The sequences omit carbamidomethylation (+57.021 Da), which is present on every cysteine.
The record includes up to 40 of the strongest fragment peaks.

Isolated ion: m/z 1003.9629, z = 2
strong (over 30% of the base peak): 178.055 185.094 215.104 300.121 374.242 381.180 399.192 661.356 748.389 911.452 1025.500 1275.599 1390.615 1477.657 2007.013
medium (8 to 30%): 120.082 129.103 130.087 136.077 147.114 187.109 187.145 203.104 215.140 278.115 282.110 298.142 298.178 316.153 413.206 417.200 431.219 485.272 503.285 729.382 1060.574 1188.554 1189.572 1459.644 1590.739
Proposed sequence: VDTTLSDSYNYSGTENLK
Estimated confidence: confident
Modifications: none; Formula: C85H131N21O35; Theoretical neutral mass: 2005.9116 Da; Intensity explained: 73%; Cleavages seen: 14 of 17; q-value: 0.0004; Protein match: Zinc finger FYVE domain-containing protein 16 (ZFYVE16, Q7Z3T8); Precursor neutral mass: 2005.911 Da; Order not fixed by the main ion series: V1-D2, G13-T14, N16-L17
Assigned peaks: 129.103 -> y1-H2O, 130.087 -> y1-NH3, 136.077 -> imm Y, 147.114 -> y1, 185.094 -> internal TT-H2O, 187.109 -> a2, 187.145 -> internal TL-CO, 203.104 -> internal TT, 215.104 -> b2, 215.140 -> internal TL, 278.115 -> internal YN, 298.142 -> b3-H2O, 316.153 -> b3, 374.242 -> y3, 399.192 -> b4-H2O, 417.200 -> b4, 431.219 -> internal DTTL, 485.272 -> y4-H2O, 503.285 -> y4, 661.356 -> y6, 748.389 -> y7, 911.452 -> y8, 1025.500 -> y9, 1188.554 -> y10, 1275.599 -> y11, 1390.615 -> y12, 1459.644 -> y13-H2O, 1477.657 -> y13, 1590.739 -> y14

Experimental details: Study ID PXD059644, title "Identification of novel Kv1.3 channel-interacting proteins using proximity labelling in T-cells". Taxonomy: Homo sapiens. Digestion enzyme: trypsin. Data acquired on Q Exactive. Multiply charged fragments may be listed at their singly charged m/z, since the data were charge-deconvoluted.